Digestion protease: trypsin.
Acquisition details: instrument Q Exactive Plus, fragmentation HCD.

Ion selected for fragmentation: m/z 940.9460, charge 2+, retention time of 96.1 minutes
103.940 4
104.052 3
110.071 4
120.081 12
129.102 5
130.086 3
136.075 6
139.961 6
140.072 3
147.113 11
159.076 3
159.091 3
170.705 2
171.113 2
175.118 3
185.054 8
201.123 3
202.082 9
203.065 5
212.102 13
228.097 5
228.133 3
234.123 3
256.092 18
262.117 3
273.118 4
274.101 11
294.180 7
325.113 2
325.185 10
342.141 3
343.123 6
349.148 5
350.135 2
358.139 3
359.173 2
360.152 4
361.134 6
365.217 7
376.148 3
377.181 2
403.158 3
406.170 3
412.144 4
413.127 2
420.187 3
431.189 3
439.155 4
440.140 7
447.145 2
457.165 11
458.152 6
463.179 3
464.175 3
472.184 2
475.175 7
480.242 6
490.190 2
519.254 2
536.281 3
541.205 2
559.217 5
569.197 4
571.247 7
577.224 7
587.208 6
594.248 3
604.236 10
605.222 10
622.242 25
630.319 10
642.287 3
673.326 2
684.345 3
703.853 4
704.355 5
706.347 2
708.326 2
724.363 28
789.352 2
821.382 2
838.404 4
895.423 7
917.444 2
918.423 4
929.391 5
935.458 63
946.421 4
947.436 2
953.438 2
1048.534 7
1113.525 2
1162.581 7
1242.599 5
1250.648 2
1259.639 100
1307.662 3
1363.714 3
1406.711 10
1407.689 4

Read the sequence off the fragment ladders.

Precursor: m/z 940.9460; charge: 2+; neutral mass: 1879.877 Da.

y ladder as read from the C-terminus, with water plus a proton (19.018) as the base:
y1 147.113: +128.095 = K
y2 294.180: +147.067 = F
y3 365.217: +71.037 = A
y4 480.242: +115.025 = D
y6 724.363: +244.121 = a gap, perhaps F + P, or L/I + M
y7 838.404: +114.041 = N
y8 935.458: +97.054 = P
y9 1048.534: +113.076 = L/I
y10 1162.581: +114.047 = N
y11 1259.639: +97.058 = P
y12 1406.711: +147.072 = F
Last y ion to whole peptide (MH+): 474.17 = a gap, not read here

Series: b; read from: N-terminus; start: a proton (1.007):
b2 203.065: +202.058 = a gap, perhaps A + M, or D + S
b3 274.101: +71.036 = A
b4 361.134: +87.033 = S
b5 475.175: +114.041 = N
b6 622.242: +147.067 = F
b? 946.421: +324.179 = a gap, not read here

Sequence with mass gaps: <gap 202.058>ASNFPNLPN<gap 244.121>DAFK. Leu and Ile weigh the same, so both are written L.

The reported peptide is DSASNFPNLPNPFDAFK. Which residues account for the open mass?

202.058: DS, 202.059 by calculation
244.121: PF, 244.121 by calculation
Its calculated mass is 1879.874 Da, and the precursor gives 1879.877.

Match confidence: 0.99
Peak assignments:
147.113  y1
294.180  y2
365.217  y3
480.242  y4
724.363  y6
838.404  y7
935.458  y8
1048.534  y9
1162.581  y10
1259.639  y11
630.319  y11^2
1406.711  y12
703.853  y12^2
203.065  b2
274.101  b3
361.134  b4
475.175  b5
622.242  b6
946.421  b9
129.102  y1-H2O
130.086  y1-NH3
706.347  y6-H2O
821.382  y7-NH3
917.444  y8-H2O
918.423  y8-NH3
1242.599  y11-NH3
185.054  b2-H2O
256.092  b3-H2O
343.123  b4-H2O
457.165  b5-H2O
458.152  b5-NH3
604.236  b6-H2O
605.222  b6-NH3
929.391  b9-NH3
594.248  a6
159.076  internal SA
202.082  internal SN
212.102  internal PN
228.133  internal NL
234.123  internal NF-CO
262.117  internal NF
273.118  internal ASN
325.185  internal PNL
349.148  internal SNF
360.152  internal PFD
420.187  internal ASNF
431.189  internal PFDA
536.281  internal PNLPN
571.247  internal PNPFD
642.287  internal PNPFDA
120.081  immonium F
704.355  y12^2+i